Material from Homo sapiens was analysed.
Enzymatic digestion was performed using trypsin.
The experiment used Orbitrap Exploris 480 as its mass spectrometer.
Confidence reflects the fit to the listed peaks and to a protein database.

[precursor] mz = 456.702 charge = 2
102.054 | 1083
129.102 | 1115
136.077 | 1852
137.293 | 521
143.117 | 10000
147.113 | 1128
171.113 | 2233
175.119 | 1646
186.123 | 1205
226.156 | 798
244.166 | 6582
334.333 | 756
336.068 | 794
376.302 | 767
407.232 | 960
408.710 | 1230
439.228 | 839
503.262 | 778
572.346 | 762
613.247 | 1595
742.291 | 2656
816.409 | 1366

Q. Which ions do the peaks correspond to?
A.
E immonium	102.054
y1-H2O	129.102
Y immonium	136.077
a2	143.117
y1	147.113
b2	171.113
y2-H2O	226.156
y2	244.166
int. EGC[Methylthio]	336.068
y3	407.232
y5	613.247
y6	742.291

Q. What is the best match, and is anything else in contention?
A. GLEGC[Methylthio]YPK, 99%

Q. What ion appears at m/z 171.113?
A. m/z 171.113 is b2: the first 2 residues (GL), charge 1+.